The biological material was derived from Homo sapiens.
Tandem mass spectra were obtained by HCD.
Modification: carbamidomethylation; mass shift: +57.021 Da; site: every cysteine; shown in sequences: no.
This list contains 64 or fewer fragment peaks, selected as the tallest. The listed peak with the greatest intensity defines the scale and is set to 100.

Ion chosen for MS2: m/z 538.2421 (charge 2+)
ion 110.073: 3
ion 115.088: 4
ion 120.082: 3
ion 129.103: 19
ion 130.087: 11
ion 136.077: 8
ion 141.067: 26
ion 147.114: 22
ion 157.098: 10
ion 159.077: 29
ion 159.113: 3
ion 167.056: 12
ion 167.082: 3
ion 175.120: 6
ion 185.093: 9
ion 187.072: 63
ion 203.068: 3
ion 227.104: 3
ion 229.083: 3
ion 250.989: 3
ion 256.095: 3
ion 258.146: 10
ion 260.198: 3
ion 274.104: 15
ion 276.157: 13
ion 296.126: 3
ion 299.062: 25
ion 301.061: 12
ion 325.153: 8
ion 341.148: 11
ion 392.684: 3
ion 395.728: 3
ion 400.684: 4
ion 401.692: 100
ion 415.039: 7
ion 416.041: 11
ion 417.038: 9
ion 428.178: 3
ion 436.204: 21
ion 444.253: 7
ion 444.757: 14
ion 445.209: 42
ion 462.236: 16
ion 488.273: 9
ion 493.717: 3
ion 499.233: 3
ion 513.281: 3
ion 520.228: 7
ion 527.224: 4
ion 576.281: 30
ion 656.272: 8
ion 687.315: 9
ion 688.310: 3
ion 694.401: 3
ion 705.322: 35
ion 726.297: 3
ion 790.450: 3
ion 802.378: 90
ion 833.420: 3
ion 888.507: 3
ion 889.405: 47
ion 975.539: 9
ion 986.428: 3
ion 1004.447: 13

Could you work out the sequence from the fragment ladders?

The precursor's neutral mass is 1074.470 Da, given m/z 538.2421 and charge 2+.

y ions in order from the C-terminus, measured from water plus a proton (19.018):
y1 147.114: +128.096 = K
y2 276.157: +129.043 = E
y3 462.236: +186.079 = W
y4 576.281: +114.045 = N
y5 705.322: +129.041 = E
y6 802.378: +97.056 = P
y7 889.405: +87.027 = S
Delta (MH+ - last y): 186.07 = a mass that would fit W, or A + D, or E + G

b series | from N-terminus | start H+ (1.007):
b? 187.072: +186.065 = a mass that would fit W, or A + D, or E + G
b? 274.104: +87.032 = S

So far the sequence reads (186.065 Da)SPENWEK, with masses in place of the unread parts.

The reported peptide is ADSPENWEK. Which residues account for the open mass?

186.065 Da is AD, whose residues add up to 186.064.
Peptide mass: 1074.462 Da (calculated).

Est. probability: 0.99
Fragment ions: y1-H2O 129.103 | y1-NH3 130.087 | y1 147.114 | internal SP-CO 157.098 | a2 159.077 | internal SP-H2O 167.082 | internal SP 185.093 | b2 187.072 | internal DS 203.068 | internal PE 227.104 | b3-H2O 256.095 | y2-H2O 258.146 | b3 274.104 | y2 276.157 | internal PEN 341.148 | y6-H2O++ 392.684 | y6++ 401.692 | internal SPEN 428.178 | y7-H2O++ 436.204 | y7++ 445.209 | y3 462.236 | y8-H2O++ 493.717 | internal PENW 527.224 | y4 576.281 | internal PENWE 656.272 | y5-H2O 687.315 | y5 705.322 | y6 802.378 | y7 889.405 | y8-H2O 986.428